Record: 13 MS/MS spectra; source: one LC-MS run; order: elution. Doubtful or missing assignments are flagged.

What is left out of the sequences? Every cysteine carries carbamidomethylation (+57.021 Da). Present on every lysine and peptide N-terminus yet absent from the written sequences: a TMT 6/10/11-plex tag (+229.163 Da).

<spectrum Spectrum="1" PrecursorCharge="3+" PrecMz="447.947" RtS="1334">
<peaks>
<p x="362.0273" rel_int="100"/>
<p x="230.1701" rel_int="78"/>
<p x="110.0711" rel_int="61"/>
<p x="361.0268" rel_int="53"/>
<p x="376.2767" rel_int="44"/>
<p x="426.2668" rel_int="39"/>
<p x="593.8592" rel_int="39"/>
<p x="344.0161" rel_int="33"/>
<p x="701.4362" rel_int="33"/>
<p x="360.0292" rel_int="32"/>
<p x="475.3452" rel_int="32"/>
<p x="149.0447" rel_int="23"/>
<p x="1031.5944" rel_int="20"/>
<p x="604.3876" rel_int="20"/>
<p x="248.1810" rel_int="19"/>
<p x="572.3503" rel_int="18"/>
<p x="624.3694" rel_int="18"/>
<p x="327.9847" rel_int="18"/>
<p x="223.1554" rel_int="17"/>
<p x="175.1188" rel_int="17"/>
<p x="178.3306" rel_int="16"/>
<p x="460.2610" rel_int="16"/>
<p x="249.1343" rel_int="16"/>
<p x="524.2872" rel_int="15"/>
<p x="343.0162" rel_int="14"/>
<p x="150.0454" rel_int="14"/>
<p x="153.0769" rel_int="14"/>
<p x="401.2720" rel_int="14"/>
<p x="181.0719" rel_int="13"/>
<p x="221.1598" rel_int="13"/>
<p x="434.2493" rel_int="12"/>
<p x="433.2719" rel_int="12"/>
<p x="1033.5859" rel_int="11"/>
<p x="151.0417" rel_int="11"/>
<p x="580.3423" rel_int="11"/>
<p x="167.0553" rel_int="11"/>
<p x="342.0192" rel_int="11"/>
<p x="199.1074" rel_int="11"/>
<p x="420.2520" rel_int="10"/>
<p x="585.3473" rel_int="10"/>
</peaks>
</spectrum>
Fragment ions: y1 +K (376.28); y2 +V (475.35); y3 +E (604.39); y4 +P (701.44); b6++ (434.25); b2-NH3 (426.27); b4-NH3 (624.37); cleaved tag (230.17)
Sequence: GRPTPEVK (confident, 99%)
Monoisotopic mass: 1340.8182 Da
Matched intensity: 29%

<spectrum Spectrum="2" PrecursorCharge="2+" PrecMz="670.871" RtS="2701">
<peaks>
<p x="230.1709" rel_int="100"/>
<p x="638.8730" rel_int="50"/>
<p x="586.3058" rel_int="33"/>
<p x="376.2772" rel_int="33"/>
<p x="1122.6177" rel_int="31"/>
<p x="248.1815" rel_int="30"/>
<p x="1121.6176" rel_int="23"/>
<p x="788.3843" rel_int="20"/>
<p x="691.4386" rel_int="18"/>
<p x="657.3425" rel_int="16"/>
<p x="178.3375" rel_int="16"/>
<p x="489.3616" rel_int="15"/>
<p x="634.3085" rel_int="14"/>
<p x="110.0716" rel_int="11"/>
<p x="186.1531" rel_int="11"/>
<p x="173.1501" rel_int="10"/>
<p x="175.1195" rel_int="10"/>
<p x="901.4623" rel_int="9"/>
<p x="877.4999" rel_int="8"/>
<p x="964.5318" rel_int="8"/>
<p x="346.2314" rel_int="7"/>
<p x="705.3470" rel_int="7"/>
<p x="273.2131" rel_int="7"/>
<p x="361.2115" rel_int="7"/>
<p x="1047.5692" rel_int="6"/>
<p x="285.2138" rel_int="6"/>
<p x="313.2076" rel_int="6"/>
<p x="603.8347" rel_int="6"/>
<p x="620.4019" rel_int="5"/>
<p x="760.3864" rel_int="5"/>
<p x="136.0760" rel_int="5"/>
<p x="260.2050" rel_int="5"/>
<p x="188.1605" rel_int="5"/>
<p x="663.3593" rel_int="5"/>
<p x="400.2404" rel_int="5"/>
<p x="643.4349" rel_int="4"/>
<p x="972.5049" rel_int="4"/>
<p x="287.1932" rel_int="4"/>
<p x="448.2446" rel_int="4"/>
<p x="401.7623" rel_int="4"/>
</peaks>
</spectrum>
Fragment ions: y1 +K (376.28); y2 +L (489.36); b1 +M (361.21); b2 +S (448.24); b4 +AD (634.31); b5 +A (705.35); y4-CH4SO (643.43); b6-CH4SO (788.38); b7-CH4SO (901.46); prec-CH4SO++ (638.87); cleaved tag (230.17)
Sequence: MSADAM(+15.99)LK (possible, 50%); or M(+15.99)SADAMLK (possible, 40%)

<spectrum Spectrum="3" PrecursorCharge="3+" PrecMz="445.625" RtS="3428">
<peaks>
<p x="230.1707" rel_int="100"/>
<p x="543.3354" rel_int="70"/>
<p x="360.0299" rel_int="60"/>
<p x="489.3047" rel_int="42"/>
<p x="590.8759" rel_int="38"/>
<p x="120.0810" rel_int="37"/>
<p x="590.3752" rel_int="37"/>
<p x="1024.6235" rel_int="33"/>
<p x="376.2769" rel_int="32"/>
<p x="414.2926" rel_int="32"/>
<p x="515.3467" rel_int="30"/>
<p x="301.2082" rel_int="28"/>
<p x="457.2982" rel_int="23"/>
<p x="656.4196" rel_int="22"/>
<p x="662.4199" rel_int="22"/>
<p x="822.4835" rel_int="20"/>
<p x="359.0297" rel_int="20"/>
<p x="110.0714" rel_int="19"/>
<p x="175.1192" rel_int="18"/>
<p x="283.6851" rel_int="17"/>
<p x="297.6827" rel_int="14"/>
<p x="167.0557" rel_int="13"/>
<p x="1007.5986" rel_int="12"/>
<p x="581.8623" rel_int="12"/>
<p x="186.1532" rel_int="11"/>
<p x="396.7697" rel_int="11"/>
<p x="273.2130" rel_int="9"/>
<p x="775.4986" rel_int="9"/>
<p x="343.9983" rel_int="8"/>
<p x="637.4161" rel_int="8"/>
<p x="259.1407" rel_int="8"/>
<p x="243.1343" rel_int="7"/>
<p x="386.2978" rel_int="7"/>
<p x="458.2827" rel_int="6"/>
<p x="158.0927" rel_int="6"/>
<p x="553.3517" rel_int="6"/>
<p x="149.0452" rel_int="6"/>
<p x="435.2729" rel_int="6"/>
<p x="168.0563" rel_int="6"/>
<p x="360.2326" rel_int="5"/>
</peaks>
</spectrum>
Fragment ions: y1 +K (376.28); y4++ +LFR (396.77); b1 +A (301.21); b2 +L (414.29); b3 +E (543.34); b4 +L (656.42); y3-NH3 (662.42); y4-NH3 (775.50); a1 (273.21); a2 (386.30); imm. F (120.08); cleaved tag (230.17)
Sequence: ALELFRK (probable, 95%)
Monoisotopic mass: 1333.8488 Da
Matched intensity: 43%

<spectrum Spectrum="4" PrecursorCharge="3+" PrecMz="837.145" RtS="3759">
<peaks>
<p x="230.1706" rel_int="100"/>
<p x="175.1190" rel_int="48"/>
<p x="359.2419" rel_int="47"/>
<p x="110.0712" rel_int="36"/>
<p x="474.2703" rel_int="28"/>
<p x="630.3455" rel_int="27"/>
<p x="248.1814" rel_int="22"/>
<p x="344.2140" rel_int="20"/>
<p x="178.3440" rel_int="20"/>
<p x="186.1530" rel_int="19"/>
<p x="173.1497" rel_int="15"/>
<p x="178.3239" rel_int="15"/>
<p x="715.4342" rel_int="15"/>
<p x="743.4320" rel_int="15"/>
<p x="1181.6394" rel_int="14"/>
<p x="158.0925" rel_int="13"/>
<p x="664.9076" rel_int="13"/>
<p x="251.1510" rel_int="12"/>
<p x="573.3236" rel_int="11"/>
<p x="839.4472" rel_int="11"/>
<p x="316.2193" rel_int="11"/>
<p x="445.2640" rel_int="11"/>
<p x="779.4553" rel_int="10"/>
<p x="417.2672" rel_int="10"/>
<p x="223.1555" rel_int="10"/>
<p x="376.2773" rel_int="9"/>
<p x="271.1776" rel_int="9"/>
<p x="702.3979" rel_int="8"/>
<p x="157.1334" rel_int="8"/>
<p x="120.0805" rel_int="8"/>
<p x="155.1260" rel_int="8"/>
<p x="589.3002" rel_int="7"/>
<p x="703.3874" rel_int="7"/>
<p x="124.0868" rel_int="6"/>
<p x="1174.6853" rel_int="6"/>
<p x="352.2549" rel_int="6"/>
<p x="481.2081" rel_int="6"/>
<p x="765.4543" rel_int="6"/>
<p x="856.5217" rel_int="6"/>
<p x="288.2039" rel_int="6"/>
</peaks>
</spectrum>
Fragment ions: y1 +R (175.12); y2 +L (288.20); y3 +A (359.24); y4 +D (474.27); y5 +D (589.30); y7 +HL (839.45); y10 +TQI (1181.64); b1 +N (344.21); b2 +T (445.26); b3 +Q (573.32); b4 +G (630.35); b5 +I (743.43); b6 +L (856.52); b8++ +KD (664.91); b9++ +T (715.43); b10++ +Q (779.46); y1-NH3 (158.09); y2-NH3 (271.18); a1 (316.22); a2 (417.27); internal IH-CO (223.16); internal IH (251.15); internal HLDD (481.21); imm. H (110.07); cleaved tag (230.17)
Sequence: NTQGILKDTQIHLDDALR (possible, 50%); or NTQGILKDTQLHLDDAIR (possible, 50%)

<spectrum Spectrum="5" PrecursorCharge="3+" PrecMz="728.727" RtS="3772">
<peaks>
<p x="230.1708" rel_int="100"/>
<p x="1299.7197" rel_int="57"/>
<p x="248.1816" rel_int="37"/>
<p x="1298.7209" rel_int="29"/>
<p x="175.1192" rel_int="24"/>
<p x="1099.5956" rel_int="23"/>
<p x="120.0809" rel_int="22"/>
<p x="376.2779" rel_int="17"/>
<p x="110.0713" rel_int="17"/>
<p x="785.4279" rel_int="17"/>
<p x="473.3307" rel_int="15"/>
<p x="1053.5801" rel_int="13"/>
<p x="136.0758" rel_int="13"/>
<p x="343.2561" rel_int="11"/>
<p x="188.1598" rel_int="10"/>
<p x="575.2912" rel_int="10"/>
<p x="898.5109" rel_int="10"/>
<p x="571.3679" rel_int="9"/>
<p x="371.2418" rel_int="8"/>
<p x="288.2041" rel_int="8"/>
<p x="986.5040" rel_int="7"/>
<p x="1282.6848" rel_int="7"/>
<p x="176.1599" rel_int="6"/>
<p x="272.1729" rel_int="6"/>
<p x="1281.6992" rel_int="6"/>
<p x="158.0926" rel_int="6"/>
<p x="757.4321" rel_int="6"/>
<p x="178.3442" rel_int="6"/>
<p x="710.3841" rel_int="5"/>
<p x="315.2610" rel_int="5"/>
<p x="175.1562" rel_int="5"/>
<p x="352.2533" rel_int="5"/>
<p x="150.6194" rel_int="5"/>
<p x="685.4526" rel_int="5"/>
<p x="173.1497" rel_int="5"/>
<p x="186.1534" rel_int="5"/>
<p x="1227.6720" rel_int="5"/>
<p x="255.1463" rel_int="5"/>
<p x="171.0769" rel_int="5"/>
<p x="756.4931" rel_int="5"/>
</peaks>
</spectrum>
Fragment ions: y1 +R (175.12); y2 +P (272.17); y3 +V (371.24); b3 +EES (575.29); b5 +PL (785.43); b6 +L (898.51); y1-NH3 (158.09); y2-NH3 (255.15); a5 (757.43); cleaved tag (230.17)
Sequence: EESPLLIGQQSTVSDVPR (probable, 90%)
Monoisotopic mass: 2183.1637 Da
Matched intensity: 34%

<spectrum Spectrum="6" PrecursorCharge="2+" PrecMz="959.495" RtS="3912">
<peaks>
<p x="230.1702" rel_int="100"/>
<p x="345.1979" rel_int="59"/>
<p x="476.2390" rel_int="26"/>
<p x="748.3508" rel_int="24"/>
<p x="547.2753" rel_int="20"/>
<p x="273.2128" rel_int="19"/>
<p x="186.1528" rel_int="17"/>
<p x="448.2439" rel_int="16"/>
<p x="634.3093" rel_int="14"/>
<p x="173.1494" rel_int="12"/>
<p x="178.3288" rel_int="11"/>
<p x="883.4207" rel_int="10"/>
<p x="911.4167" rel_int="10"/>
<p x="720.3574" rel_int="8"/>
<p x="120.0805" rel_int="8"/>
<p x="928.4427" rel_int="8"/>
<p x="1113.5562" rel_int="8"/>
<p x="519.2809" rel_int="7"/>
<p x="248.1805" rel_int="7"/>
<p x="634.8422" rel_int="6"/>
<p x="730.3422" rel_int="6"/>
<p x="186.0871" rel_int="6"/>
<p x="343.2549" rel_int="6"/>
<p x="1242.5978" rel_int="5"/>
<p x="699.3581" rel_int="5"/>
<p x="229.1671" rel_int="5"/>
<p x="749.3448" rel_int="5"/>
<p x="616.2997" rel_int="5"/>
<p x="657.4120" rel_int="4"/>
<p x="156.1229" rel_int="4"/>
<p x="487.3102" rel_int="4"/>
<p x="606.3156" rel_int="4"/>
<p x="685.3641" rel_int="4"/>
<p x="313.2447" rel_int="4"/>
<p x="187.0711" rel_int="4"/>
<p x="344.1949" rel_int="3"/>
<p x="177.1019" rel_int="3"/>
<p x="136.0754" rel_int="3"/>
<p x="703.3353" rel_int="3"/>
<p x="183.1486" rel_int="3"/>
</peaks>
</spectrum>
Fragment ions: b1 +D (345.20); b2 +M (476.24); b3 +A (547.28); b4 +S (634.31); b5 +N (748.35); b6 +Y (911.42); b7++ +K (634.84); b8++ +E (699.36); y2-H2O (186.09); y2-NH3 (187.07); b4-H2O (616.30); b5-H2O (730.34); a2 (448.24); a3 (519.28); a4 (606.32); a5 (720.36); a6 (883.42); internal KE (487.31); internal KELG (657.41); imm. F (120.08); imm. Y (136.08); cleaved tag (230.17)
Sequence: DMASNYKELGFQG (confident, 99%)
Monoisotopic mass: 1916.9708 Da
Matched intensity: 73%

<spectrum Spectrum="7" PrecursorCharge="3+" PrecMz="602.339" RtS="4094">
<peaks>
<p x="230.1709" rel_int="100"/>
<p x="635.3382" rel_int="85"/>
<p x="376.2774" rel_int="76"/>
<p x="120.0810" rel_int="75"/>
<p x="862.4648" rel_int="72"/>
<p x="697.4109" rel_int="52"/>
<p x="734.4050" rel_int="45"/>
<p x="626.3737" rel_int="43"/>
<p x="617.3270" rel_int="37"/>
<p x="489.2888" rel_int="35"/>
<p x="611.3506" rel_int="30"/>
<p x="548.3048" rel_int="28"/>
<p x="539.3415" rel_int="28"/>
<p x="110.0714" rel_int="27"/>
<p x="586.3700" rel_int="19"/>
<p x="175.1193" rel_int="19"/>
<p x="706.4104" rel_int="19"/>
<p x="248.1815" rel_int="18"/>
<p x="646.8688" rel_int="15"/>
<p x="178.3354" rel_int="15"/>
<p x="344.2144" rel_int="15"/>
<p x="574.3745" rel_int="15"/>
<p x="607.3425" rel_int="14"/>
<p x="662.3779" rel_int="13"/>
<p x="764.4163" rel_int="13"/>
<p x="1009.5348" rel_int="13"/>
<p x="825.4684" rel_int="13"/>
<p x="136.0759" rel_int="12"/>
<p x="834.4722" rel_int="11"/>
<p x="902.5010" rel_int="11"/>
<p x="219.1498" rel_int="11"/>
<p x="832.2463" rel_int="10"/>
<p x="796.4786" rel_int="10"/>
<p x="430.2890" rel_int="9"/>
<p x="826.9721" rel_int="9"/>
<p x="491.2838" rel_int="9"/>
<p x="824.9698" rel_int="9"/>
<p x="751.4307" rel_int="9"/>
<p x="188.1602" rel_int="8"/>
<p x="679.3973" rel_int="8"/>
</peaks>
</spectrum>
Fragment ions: y1 +K (376.28); y2 +Y (539.34); y3 +S (626.37); y4 +A (697.41); y5 +V (796.48); b1 +N (344.21); b2 +F (491.28); b3 +G (548.30); b4 +S (635.34); b5 +V (734.41); b6 +Q (862.46); b7 +F (1009.53); y4-H2O (679.40); b4-H2O (617.33); a4 (607.34); a5 (706.41); a6 (834.47); imm. F (120.08); imm. Y (136.08); cleaved tag (230.17)
Sequence: NFGSVQFVASYK (confident, 99%)
Monoisotopic mass: 1803.9925 Da
Matched intensity: 71%

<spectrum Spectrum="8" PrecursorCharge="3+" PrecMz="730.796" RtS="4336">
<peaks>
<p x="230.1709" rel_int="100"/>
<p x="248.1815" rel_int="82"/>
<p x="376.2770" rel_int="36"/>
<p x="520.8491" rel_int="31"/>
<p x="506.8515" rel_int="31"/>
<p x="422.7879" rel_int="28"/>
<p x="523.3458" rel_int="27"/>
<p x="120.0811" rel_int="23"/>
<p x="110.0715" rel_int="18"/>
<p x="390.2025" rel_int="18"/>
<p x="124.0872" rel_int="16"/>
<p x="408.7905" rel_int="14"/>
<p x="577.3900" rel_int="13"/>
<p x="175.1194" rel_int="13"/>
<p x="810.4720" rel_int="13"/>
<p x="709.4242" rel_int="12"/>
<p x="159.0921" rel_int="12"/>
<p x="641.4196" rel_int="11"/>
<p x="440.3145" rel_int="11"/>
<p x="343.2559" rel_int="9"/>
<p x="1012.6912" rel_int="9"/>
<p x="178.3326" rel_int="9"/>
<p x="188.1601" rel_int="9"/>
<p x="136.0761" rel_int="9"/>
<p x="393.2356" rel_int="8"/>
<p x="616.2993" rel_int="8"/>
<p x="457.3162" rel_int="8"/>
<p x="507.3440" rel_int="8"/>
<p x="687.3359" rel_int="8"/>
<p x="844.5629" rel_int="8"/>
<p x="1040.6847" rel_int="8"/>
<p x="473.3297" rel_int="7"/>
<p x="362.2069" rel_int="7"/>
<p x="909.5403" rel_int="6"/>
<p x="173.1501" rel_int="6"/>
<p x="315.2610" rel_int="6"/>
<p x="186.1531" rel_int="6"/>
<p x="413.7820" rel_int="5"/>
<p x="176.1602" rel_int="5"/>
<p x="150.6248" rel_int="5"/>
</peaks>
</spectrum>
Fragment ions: y1 +K (376.28); y2 +F (523.35); y3 +W (709.42); y4 +T (810.47); y5 +V (909.54); b1 +L (343.26); b4 +KGS (844.56); b4++ (422.79); b6 +PV (1040.68); b6++ (520.85); b7++ +I (577.39); b8++ +Q (641.42); b4-H2O++ (413.78); a1 (315.26); a6 (1012.69); imm. F (120.08); imm. W (159.09); cleaved tag (230.17)
Sequence: LKGSPVIQVTWFK (confident, 99%)
Monoisotopic mass: 2189.3545 Da
Matched intensity: 54%

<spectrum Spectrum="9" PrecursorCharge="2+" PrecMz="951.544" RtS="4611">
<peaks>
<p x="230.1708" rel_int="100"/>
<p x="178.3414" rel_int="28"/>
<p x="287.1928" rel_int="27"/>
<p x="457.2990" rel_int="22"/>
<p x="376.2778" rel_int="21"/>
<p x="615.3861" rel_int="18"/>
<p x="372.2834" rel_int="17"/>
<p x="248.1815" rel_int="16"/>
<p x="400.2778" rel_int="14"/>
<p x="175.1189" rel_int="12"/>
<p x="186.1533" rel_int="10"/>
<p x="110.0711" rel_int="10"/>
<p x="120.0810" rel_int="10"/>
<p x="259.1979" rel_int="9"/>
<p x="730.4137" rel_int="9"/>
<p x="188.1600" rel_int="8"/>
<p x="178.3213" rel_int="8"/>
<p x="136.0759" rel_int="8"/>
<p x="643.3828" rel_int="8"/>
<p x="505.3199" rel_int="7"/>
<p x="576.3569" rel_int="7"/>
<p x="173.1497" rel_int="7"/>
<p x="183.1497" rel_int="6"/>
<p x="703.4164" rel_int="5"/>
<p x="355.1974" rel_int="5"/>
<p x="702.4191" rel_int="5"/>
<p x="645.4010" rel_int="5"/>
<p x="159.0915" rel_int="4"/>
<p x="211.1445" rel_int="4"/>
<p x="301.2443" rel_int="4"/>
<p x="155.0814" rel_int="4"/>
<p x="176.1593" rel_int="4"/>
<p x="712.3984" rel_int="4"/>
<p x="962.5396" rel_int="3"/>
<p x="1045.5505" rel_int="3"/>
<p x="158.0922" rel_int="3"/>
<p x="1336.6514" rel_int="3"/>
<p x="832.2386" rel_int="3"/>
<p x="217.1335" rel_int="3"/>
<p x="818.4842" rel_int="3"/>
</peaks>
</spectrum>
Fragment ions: y1 +K (376.28); y2 +E (505.32); y3 +A (576.36); y5 +LE (818.48); y7 +GS (962.54); b1 +G (287.19); b2 +I (400.28); b3 +G (457.30); b4 +W (643.38); b5 +S (730.41); b5-H2O (712.40); a1 (259.20); a2 (372.28); a4 (615.39); a5 (702.42); internal SPLG (355.20); imm. W (159.09); cleaved tag (230.17)
Sequence: GIGWSPLGSLEAEK (confident, 99%)
Monoisotopic mass: 1901.0664 Da
Matched intensity: 63%

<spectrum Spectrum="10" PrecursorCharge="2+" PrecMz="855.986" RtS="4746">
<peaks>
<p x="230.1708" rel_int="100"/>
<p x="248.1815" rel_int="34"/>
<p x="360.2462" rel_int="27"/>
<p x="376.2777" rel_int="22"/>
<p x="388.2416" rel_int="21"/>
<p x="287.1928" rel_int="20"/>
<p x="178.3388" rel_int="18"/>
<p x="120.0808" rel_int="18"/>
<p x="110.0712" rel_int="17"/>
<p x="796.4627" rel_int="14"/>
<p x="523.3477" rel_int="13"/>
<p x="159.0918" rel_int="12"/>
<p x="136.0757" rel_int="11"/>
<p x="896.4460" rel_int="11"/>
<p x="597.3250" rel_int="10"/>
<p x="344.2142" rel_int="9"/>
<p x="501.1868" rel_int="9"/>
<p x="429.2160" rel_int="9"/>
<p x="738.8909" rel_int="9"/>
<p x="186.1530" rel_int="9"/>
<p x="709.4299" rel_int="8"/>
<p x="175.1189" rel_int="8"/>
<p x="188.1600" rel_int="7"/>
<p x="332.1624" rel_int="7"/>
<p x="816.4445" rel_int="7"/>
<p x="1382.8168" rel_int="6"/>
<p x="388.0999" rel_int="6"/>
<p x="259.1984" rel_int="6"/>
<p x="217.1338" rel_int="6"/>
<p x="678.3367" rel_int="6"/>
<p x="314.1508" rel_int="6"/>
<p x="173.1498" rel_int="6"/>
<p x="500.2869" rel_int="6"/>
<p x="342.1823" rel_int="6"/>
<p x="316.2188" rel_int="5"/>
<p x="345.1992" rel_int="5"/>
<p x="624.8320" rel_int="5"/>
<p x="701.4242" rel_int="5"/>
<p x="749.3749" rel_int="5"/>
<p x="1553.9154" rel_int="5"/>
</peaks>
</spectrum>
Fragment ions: y1 +K (376.28); y2 +F (523.35); y3 +W (709.43); y4 +S (796.46); b1 +G (287.19); b2 +T (388.24); b6 (816.44); a1 (259.20); a2 (360.25); internal PFS-H2O (314.15); internal PFS (332.16); internal PPF (342.18); internal PPFS (429.22); imm. F (120.08); imm. W (159.09); cleaved tag (230.17)
Sequence: GTPPFSVSWFK (confident, 99%)
Monoisotopic mass: 1709.9547 Da
Matched intensity: 57%

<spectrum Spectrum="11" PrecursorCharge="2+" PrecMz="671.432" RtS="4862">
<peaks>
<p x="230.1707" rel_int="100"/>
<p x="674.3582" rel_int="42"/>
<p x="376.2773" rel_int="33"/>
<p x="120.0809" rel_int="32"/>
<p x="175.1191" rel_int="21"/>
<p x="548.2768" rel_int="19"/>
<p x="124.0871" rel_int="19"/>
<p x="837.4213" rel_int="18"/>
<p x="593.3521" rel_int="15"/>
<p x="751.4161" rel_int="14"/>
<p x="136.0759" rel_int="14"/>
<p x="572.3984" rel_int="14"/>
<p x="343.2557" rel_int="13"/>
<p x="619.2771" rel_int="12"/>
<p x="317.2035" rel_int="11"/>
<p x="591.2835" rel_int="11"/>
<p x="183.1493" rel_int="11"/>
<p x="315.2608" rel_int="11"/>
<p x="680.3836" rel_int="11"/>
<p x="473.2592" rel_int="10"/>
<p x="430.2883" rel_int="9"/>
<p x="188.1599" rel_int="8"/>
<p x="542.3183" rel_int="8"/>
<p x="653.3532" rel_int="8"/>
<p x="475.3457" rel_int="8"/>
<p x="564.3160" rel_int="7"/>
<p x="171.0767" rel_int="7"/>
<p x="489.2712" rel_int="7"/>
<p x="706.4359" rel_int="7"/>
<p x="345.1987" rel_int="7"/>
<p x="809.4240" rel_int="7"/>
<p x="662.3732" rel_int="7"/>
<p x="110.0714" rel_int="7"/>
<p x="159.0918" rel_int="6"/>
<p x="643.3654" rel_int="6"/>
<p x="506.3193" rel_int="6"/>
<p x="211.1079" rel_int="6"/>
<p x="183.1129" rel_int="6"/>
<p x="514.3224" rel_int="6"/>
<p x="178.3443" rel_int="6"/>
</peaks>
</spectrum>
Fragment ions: y1 +K (376.28); b1 +L (343.26); b2 +Y (506.32); b3 +S (593.35); b4 +L (706.44); a1 (315.26); imm. F (120.08); imm. Y (136.08); cleaved tag (230.17)
Sequence: LYSLFLK (probable, 95%)
Monoisotopic mass: 1340.8474 Da
Matched intensity: 40%

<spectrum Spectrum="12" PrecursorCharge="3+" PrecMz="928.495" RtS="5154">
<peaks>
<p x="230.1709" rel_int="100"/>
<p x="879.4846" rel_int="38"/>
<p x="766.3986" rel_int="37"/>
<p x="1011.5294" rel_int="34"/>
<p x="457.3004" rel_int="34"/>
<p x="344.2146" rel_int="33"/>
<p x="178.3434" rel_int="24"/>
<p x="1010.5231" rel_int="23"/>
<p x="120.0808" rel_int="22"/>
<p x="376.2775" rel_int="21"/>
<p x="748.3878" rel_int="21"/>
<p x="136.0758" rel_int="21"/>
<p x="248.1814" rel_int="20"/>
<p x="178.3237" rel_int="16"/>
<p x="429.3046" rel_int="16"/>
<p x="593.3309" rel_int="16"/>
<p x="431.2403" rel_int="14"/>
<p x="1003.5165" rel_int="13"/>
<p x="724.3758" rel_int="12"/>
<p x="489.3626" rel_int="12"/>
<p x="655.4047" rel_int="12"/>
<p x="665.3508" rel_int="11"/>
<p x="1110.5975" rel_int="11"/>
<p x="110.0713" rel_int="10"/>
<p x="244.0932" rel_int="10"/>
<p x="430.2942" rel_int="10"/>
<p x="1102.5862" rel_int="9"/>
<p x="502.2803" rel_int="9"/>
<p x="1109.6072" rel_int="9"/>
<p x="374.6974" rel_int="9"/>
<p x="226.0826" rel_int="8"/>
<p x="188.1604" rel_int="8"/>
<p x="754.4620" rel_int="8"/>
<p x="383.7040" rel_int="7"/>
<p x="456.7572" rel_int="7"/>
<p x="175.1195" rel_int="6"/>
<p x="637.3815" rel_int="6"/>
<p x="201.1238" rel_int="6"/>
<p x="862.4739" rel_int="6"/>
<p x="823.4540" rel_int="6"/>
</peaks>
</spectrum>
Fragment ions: y1 +K (376.28); y3 +GC (593.33); y4 +M (724.38); y5 +V (823.45); b2 +VT (430.29); b8 (1003.52); b9 +V (1102.59); imm. F (120.08); cleaved tag (230.17)
Sequence: VTPGSTCAVFGLGGVGLSAVMGCK (probable, 90%)
Monoisotopic mass: 2782.4586 Da
Matched intensity: 30%

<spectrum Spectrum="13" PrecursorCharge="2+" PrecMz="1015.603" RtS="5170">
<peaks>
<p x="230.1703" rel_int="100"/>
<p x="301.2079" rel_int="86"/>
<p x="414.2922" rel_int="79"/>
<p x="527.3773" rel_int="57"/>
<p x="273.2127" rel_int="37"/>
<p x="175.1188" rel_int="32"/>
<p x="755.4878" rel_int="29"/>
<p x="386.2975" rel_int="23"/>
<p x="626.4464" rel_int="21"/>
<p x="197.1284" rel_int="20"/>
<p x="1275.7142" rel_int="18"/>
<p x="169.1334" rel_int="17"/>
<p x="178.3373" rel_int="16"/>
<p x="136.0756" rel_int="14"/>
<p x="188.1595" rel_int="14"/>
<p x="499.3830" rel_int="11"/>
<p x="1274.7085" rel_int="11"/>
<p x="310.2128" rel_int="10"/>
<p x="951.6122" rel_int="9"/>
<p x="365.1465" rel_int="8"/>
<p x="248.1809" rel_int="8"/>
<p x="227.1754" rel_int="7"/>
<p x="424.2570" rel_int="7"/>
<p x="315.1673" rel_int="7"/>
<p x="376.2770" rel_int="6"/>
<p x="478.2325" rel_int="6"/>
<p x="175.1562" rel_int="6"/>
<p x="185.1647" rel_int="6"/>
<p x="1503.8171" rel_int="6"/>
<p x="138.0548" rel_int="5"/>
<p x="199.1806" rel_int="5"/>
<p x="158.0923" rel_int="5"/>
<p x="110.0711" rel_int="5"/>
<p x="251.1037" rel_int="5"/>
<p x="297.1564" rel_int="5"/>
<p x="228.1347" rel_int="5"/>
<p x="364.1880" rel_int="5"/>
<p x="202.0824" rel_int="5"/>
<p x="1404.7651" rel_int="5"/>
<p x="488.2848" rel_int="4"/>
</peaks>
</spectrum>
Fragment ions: y1 +R (175.12); y4 +LAE (488.28); y11 (1274.71); b1 +A (301.21); b2 +L (414.29); b3 +L (527.38); b4 +V (626.45); b5 +E (755.49); b7 +PV (951.61); y1-NH3 (158.09); a1 (273.21); a2 (386.30); a3 (499.38); internal PV-CO (169.13); internal PV (197.13); internal LL-CO (199.18); internal NS (202.08); internal LL (227.18); internal IN (228.13); internal SY (251.10); internal INS-H2O (297.16); internal PVI (310.21); internal INS (315.17); internal SYL (364.19); internal NSY (365.15); internal PVIN (424.26); internal INSY (478.23); imm. Y (136.08); cleaved tag (230.17); y11 iso1 (1275.71)
Sequence: ALLVEPVINSYLLAER via the M+1 peak (probable, 90%)
Monoisotopic mass: 2028.1822 Da
Matched intensity: 90%

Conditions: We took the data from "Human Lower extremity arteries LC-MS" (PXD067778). Sample organism: Homo sapiens. Sample conditions: material: lower extremity artery. Peptides were generated by digestion with trypsin. MS instrument: TripleTOF 5600 | fragmentation: HCD.